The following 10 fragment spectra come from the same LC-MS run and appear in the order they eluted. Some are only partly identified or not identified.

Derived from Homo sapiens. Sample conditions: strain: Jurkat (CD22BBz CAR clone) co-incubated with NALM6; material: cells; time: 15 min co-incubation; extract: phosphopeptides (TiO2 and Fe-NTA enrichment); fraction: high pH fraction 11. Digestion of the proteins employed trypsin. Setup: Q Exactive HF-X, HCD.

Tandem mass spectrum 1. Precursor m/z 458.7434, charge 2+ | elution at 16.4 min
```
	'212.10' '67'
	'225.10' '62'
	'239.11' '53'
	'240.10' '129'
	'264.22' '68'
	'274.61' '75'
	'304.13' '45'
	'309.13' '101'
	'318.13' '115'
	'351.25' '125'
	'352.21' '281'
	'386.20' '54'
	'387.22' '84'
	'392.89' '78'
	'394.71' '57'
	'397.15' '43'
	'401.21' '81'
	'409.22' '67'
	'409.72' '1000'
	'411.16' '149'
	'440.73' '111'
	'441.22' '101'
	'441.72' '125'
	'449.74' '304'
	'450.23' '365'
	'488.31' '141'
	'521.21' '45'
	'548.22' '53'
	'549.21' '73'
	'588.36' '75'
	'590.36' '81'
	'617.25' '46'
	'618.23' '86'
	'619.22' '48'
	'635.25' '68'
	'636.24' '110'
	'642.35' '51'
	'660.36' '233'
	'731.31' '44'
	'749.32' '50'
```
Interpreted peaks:
ion	m/z
int. HS	225.10
b2-H2O	239.11
b2-NH3	240.10
y2	264.22
b5-H2O++	274.61
b6-H2O++	318.13
y3	351.25
y7-NH3++	386.20
y7++	394.71
int. GDHS	397.15
b4-H2O	411.16
p-H2O++	449.74
p-NH3++	450.23
y4	488.31
b5-H2O	548.22
b5-NH3	549.21
b6-H2O	635.25
b6-NH3	636.24
y6-H2O	642.35
y6	660.36
b7-NH3	749.32
Peptide call: QQGDHSLK[Label:2H(4)]
ID confidence: 99%
Runners-up: none
Matched intensity: 48%
Taxon: Homo sapiens
Stretches of unproven order: G3-D4, L7-K8

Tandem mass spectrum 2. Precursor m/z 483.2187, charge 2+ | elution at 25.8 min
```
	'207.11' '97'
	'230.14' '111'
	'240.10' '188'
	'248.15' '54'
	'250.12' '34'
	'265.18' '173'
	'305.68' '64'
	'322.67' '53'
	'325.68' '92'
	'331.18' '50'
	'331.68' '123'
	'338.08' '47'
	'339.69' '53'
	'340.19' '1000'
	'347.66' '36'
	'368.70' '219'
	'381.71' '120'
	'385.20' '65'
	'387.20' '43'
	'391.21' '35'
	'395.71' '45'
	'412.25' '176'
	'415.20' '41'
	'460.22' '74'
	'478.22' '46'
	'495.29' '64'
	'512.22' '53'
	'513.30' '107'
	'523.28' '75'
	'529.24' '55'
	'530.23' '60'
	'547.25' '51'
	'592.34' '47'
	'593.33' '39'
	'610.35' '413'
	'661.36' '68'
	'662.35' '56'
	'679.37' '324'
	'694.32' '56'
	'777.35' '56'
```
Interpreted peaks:
ion	m/z
y2-NH3	248.15
y2	265.18
y5++	305.68
b3-H2O	338.08
y6-H3PO4++	340.19
y3	412.25
int. PTFN	460.22
y4-H2O	495.29
y4	513.30
y5-H2O	592.34
y5-NH3	593.33
y5	610.35
y6-H3PO4	679.37
y6	777.35
Peptide call: STS[Phospho]PTFNK[Label:2H(4)]
ID confidence: 99%
Runners-up: none
Matched intensity: 58%
Taxon: Homo sapiens
Stretches of unproven order: S1-T2, N7-K8

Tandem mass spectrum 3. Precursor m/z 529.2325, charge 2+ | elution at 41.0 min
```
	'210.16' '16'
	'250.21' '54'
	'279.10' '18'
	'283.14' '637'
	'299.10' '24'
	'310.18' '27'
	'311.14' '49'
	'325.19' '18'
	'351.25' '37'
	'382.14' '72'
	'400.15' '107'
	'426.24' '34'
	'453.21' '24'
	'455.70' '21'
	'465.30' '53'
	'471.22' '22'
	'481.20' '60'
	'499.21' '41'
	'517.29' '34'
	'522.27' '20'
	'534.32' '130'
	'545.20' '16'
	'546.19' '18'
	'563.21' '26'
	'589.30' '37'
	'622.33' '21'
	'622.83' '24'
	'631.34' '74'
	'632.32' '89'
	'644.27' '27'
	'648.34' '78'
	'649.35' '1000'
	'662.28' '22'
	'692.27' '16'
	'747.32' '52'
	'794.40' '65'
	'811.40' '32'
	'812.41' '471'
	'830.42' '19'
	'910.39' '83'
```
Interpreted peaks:
ion	m/z
y2	250.21
int. YD	279.10
a2	283.14
b2	311.14
y3	351.25
y7++	455.70
y4	465.30
y5-H3PO4	534.32
y6-H3PO4	649.35
y6	747.32
y7-H3PO4	812.41
y7	910.39
Peptide call: FYDS[Phospho]NTVK[Label:2H(4)]
ID confidence: 99%
Runners-up: none
Matched intensity: 71%
Taxon: Homo sapiens
Stretches of unproven order: D3-S4, V7-K8

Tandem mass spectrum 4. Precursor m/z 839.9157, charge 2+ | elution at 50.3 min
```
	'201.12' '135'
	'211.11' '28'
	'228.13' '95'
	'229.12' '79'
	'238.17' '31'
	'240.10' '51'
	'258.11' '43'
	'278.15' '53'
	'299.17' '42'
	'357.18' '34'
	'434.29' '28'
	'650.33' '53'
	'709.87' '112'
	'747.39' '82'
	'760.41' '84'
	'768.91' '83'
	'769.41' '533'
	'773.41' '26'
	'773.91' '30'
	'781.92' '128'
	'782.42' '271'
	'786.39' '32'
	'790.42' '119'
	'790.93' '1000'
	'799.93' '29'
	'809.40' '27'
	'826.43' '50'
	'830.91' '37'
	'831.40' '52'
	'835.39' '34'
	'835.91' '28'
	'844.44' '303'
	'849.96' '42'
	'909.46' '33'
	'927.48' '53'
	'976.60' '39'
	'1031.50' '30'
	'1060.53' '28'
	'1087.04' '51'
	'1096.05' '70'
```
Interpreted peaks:
ion	m/z
b2	278.15
y4	434.29
y12-H3PO4++	709.87
p-H3PO4++	790.93
p-H2O++	830.91
p-NH3++	831.40
b8-H2O	1060.53
Peptide call: R[Label:13C(6)]DNTFFR[Label:13C(6)]ES[Phospho]PVGR[Label:13C(6)]
ID confidence: 50%
Runners-up: R[Label:13C(6)]DNT[Phospho]FFR[Label:13C(6)]ESPVGR[Label:13C(6)], 10%
These differ only in where the modification sits.

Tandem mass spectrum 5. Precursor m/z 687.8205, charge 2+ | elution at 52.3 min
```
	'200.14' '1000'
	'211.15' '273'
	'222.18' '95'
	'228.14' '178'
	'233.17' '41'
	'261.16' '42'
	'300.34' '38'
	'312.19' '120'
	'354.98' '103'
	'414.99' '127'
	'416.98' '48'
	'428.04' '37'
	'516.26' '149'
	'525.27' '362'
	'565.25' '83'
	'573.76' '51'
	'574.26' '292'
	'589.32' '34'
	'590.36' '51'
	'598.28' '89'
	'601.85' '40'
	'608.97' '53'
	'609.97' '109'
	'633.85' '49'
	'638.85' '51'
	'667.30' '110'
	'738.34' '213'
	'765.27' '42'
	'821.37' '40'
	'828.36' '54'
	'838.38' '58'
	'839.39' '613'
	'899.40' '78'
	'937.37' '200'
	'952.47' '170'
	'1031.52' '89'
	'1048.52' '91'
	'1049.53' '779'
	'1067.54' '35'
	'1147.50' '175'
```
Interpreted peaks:
ion	m/z
a2	200.14
int. IP	211.15
y2	222.18
b2	228.14
int. PLT	312.19
y10-H3PO4++	525.27
y10-H2O++	565.25
y10++	574.26
y5	598.28
y6-H3PO4	667.30
y7-H3PO4	738.34
y6	765.27
y8-H3PO4	839.39
y8	937.37
y9-H3PO4	952.47
y10-H3PO4	1049.53
y10	1147.50
Peptide call: NIPLTAS[Phospho]SC[Carbamidomethyl]EAK[Label:2H(4)]
ID confidence: 95%
Runners-up: NIPLTASS[Phospho]C[Carbamidomethyl]EAK[Label:2H(4)], 5%
These differ only in where the modification sits.
Matched intensity: 77%
Taxon: Homo sapiens
Stretches of unproven order: N1-I2, P3-L4, T5-A6, S8-E10, A11-K12

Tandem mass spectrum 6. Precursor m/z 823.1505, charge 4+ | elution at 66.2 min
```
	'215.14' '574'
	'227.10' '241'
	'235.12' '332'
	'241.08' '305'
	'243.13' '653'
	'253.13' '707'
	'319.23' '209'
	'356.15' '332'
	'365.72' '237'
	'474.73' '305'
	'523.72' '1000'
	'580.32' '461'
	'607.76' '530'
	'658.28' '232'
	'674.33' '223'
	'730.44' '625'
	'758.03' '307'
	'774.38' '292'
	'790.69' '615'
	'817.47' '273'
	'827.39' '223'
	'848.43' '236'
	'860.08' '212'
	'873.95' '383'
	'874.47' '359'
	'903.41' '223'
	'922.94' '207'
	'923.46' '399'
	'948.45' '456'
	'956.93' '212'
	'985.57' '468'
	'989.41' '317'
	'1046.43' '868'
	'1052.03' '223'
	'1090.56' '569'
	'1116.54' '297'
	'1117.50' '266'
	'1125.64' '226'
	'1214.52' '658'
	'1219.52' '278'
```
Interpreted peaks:
ion	m/z
a2	215.14
b2	243.13
y3	319.23
int. PEE	356.15
y7++	365.72
y7	730.44
y8	817.47
y18-H3PO4++	873.95
y18++	922.94
y10	985.57
b10	1090.56
b20++	1117.50
y12-H3PO4	1125.64
Peptide call: LELDGEK[Label:2H(4)]ETAPEEPGS[Phospho]PAK[Label:2H(4)]S[Phospho]APASPVQSPAK[Label:2H(4)]
ID confidence: 90%
Runners-up: none
Matched intensity: 32%
Taxon: Homo sapiens
Stretches of unproven order: L1-E2, L3-A10, P11-E13, P14-S20, P22-A23, P25-S28, P29-K31

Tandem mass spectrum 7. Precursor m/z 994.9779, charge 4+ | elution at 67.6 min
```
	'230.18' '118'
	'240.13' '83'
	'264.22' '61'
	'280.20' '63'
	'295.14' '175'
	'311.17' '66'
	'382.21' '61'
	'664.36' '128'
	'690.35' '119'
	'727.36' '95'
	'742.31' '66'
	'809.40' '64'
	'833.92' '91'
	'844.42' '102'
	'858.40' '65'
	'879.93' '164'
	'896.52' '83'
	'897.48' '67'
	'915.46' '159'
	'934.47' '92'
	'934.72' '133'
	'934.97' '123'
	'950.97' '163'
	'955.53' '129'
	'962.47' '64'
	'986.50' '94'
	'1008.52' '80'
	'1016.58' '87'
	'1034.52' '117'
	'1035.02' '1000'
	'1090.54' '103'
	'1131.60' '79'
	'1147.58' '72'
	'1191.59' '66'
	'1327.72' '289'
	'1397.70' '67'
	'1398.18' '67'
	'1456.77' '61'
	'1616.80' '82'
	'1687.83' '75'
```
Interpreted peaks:
ion	m/z
int. PK[Label:2H(4)]	230.18
int. PAA	240.13
y2	264.22
int. PAAA	311.17
int. PAAAA	382.21
y12++	664.36
y20+++	690.35
y15++	844.42
y16++	879.93
y17++	915.46
y18++	950.97
y19++	986.50
y29+++	1008.52
y9	1016.58
y20++	1035.02
y21-NH3++	1090.54
y10	1131.60
y33+++	1147.58
y23++	1191.59
y12	1327.72
y27++	1397.70
y13	1456.77
y14	1616.80
y15	1687.83
Peptide call: GSS[Phospho]PQNTTTPK[Label:2H(4)]PSVEGQQPAAAAAC[Carbamidomethyl]EPVDHAQSESILK[Label:2H(4)]
ID confidence: 35%
Runners-up: GSSPQNTTT[Phospho]PK[Label:2H(4)]PSVEGQQPAAAAAC[Carbamidomethyl]EPVDHAQSESILK[Label:2H(4)], 25%; GS[Phospho]SPQNTTTPK[Label:2H(4)]PSVEGQQPAAAAAC[Carbamidomethyl]EPVDHAQSESILK[Label:2H(4)], 5%; GSSPQNTTTPK[Label:2H(4)]PS[Phospho]VEGQQPAAAAAC[Carbamidomethyl]EPVDHAQSESILK[Label:2H(4)], 5%
These differ only in where the modification sits.

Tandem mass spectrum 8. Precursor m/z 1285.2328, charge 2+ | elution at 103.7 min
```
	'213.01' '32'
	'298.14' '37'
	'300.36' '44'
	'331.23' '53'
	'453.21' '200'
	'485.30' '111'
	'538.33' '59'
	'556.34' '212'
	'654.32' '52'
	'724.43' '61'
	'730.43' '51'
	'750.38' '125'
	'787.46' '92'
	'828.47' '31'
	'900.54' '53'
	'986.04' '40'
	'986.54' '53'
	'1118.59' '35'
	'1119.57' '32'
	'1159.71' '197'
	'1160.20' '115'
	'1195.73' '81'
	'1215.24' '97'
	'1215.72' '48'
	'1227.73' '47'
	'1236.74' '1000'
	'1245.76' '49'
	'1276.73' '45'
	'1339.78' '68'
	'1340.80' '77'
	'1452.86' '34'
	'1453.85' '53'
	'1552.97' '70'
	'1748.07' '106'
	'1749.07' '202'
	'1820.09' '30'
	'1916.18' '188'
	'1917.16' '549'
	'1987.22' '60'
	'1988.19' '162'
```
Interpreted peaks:
ion	m/z
int. PTK[Label:2H(4)]	331.23
b5-H3PO4	485.30
b6-H3PO4	556.34
b6	654.32
b8-H3PO4	724.43
y7	730.43
y8	787.46
y9	900.54
y12	1195.73
p-NH3++	1276.73
y14	1339.78
y14 iso1	1340.80
y15	1452.86
y15 iso1	1453.85
y18	1748.07
y18 iso1	1749.07
y21	1987.22
Peptide call: AT[Phospho]PTK[Label:2H(4)]APAPVVLGSPVVLGPPVGQAR[Label:13C(6)]
ID confidence: 70%
Runners-up: ATPT[Phospho]K[Label:2H(4)]APAPVVLGSPVVLGPPVGQAR[Label:13C(6)], 20%
These differ only in where the modification sits.
Taxon: Homo sapiens

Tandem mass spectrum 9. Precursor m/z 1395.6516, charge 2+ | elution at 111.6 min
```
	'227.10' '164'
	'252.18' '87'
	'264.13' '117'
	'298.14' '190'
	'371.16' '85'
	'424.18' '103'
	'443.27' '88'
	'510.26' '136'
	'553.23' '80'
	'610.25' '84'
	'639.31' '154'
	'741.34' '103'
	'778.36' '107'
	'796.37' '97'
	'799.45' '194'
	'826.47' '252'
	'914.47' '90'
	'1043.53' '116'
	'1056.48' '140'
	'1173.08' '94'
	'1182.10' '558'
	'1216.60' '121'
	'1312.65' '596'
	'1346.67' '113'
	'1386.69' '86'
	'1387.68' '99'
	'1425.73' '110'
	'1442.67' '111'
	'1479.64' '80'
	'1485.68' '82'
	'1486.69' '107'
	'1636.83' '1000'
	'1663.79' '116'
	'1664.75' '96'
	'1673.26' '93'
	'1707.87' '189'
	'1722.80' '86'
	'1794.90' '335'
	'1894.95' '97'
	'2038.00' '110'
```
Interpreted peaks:
ion	m/z
y3	443.27
y6	799.45
y7	914.47
y8	1043.53
b11-H3PO4	1056.48
y22-H2O++	1173.08
y22++	1182.10
y23-H3PO4++	1216.60
y11	1312.65
p-H3PO4++	1346.67
y12	1425.73
y14	1636.83
y15	1707.87
y16	1794.90
y19	2038.00
Peptide call: YPS[Phospho]PPMGSVSAPNLPTAEDNLEYVR[Label:13C(6)]
ID confidence: 90%
Runners-up: YPSPPMGS[Phospho]VSAPNLPTAEDNLEYVR[Label:13C(6)], 10%
These differ only in where the modification sits.
Matched intensity: 58%
Taxon: Homo sapiens
Stretches of unproven order: Y1-S3, P4-M6, G7-V9, P12-N13, P15-A17, N20-E22, Y23-R25

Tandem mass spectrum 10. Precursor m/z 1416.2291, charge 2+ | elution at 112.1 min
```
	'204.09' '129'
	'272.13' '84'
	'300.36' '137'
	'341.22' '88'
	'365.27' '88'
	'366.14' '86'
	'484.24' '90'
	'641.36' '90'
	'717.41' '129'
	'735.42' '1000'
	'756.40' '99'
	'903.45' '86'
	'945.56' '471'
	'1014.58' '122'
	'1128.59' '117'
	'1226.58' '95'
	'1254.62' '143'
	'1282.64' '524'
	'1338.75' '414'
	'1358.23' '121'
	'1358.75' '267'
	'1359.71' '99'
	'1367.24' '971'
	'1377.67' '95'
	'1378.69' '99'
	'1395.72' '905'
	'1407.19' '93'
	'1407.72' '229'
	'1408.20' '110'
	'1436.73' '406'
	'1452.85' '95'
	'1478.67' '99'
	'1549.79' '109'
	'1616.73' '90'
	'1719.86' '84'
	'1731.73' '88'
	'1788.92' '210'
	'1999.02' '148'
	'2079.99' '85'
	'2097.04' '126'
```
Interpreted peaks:
ion	m/z
y3	365.27
int. PGSEL	484.24
y7-H2O	717.41
y7	735.42
b9	903.45
y9	945.56
y10-H3PO4	1014.58
y11	1226.58
b12	1282.64
y13-H3PO4	1338.75
y25++	1359.71
p-H3PO4++	1367.24
b13-NH3	1378.69
b13	1395.72
p-H2O++	1407.19
p-NH3++	1407.72
y13	1436.73
y14	1549.79
b16	1719.86
b17-H3PO4	1788.92
b19-H3PO4	1999.02
b19-NH3	2079.99
b19	2097.04
Peptide call: LTTTSGVQDELHLPLNS[Phospho]PLPGSELTK[Label:2H(4)]
ID confidence: 90%
Runners-up: none
Matched intensity: 77%
Taxon: Homo sapiens
Stretches of unproven order: T2-D9, E10-H12, P14-L15, P18-L19, P20-E23, L24-K26